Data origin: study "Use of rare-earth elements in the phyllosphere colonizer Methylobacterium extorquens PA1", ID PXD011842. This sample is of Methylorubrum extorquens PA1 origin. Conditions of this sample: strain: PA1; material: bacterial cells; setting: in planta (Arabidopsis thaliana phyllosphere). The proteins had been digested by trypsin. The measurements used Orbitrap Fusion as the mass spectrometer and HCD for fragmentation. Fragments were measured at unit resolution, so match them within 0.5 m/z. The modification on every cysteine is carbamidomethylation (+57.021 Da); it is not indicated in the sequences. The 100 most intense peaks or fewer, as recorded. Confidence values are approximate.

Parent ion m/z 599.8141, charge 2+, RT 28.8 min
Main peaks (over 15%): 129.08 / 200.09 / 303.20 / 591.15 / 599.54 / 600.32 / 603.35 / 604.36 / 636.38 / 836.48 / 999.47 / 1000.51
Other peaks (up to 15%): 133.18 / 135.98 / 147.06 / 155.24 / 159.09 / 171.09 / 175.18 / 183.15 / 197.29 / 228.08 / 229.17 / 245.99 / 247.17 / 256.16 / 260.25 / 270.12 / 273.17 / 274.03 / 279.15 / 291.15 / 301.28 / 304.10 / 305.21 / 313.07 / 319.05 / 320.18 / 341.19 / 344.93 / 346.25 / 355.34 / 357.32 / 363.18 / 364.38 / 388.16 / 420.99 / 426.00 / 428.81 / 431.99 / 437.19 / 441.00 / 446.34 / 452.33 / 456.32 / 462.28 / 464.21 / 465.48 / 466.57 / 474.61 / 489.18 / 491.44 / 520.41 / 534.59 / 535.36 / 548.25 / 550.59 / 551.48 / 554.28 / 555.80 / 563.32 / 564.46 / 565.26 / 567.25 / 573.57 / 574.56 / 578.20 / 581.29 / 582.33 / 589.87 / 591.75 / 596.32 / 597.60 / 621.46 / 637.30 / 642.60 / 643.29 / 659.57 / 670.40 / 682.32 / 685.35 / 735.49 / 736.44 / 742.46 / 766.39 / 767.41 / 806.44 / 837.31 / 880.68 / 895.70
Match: AKYTVFGEGAR
Confidence: secure
Competing matches: none
Precursor mass error: -0.5 ppm
Bond coverage: 8 of 10
Neutral mass: 1197.614 Da
Order taken from the database: G7-E8, G9-A10
Explained peaks: 175.18 y1; 183.15 b2-NH3; 200.09 b2; 228.08 y2-H2O; 303.20 y3; 346.25 b3-NH3; 363.18 b3; 446.34 b4-H2O; 464.21 b4; 489.18 y5; 535.36 a5; 563.32 b5; 564.46 y10 2+; 591.15 p-H2O 2+; 636.38 y6; 637.30 y6 M+1; 735.49 y7; 736.44 y7 M+1; 836.48 y8; 837.31 y8 M+1; 999.47 y9; 1000.51 y9 M+1